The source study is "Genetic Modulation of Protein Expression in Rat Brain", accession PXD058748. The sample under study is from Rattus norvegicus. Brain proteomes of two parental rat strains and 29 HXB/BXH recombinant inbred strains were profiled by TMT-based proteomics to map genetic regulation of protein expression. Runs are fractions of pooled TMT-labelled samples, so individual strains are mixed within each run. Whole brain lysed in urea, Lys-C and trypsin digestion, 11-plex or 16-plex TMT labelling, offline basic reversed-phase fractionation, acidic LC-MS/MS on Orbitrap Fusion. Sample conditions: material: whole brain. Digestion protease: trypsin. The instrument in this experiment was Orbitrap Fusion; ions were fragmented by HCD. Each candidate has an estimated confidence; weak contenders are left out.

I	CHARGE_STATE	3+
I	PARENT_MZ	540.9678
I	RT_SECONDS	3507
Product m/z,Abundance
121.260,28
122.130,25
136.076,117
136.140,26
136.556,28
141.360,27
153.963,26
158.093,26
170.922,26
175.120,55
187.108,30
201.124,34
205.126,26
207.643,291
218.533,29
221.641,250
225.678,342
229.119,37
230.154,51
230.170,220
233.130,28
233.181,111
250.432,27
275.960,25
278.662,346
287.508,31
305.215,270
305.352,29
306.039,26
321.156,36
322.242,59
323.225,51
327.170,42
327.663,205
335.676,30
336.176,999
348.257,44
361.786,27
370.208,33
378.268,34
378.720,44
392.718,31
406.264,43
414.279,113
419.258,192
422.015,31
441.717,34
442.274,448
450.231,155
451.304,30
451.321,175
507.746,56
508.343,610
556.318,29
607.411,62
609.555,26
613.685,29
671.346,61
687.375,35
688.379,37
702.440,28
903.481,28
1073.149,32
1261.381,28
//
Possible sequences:
#1 (+304.21)-HNDLDDVGK(+304.21) - secure
Molecular formula: C57[13C]14H115N15[15N]4O23; Calculated monoisotopic mass: 1619.8764 Da; Backbone bonds with an ion: 8 of 8; Taxon: Rattus norvegicus; Residues the ladder does not order: none
Matched peaks: {"336.18": "b3^2", "508.34": "y2", "442.27": "b1", "278.66": "b2^2", "305.22": "whole tag", "221.64": "b1^2", "327.66": "b3-NH3^2", "451.32": "y1", "450.23": "b5^2", "414.28": "a1", "607.41": "y3", "671.35": "b3", "507.75": "b6^2", "327.17": "b3-H2O^2", "229.12": "DL internal", "441.72": "b5-NH3^2", "201.12": "DL-CO internal", "392.72": "b4^2", "556.32": "b2"}